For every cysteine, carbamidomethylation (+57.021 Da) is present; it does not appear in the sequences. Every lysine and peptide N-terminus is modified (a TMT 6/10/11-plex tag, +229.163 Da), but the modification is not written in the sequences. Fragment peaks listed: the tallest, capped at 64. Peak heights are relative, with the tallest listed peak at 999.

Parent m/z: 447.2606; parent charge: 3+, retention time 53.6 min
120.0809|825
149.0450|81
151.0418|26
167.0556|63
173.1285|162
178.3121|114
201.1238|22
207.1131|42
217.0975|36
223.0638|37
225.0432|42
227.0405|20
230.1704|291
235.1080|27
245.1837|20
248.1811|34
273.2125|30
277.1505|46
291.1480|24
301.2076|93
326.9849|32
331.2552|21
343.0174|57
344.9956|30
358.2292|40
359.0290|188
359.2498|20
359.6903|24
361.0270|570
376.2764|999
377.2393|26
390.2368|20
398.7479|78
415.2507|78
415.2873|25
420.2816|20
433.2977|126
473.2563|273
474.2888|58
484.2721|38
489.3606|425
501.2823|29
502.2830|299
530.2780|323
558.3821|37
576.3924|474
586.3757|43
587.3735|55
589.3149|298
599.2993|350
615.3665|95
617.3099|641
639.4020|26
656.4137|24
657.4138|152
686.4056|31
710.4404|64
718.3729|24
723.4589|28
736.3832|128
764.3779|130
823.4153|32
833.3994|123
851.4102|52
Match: AGDGSFSLK, probability 99%
Mods: only the fixed ones
Chemical formula: C54[13C]8H100N12[15N]2O18
Calculated monoisotopic mass: 1338.7549 Da
Share of listed intensity explained: 72%
Bond coverage: 8 of 8
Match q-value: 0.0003
Precursor neutral mass: 1338.760 Da
Residues the ladder does not order: none
Labelled peaks:
y1+ 376.2764
y2+ 489.3606
y2++ 245.1837
y3+ 576.3924
y4+ 723.4589
b1+ 301.2076
b2+ 358.2292
b3+ 473.2563
b4+ 530.2780
b5+ 617.3099
b6+ 764.3779
b7+ 851.4102
y1-NH3+ 359.2498
y3-H2O+ 558.3821
b5-H2O+ 599.2993
b7-H2O+ 833.3994
a1+ 273.2125
a4+ 502.2830
a5+ 589.3149
a6+ 736.3832
a7+ 823.4153
internal SL-CO 173.1285
internal SL 201.1238
internal SF-CO 207.1131
internal SF-H2O 217.0975
internal SF 235.1080
Imm-F 120.0809
whole tag 230.1704

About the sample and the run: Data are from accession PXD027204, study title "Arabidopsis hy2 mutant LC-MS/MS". Organism of origin: Arabidopsis thaliana. Conditions of this sample: strain: Col-4; material: seedlings; genotype: wild type; medium: half-strength Murashige and Skoog, 1% sucrose, agar; fraction: 5. Digested with trypsin. Fragment spectra were generated by HCD and measured on Orbitrap Fusion Lumos.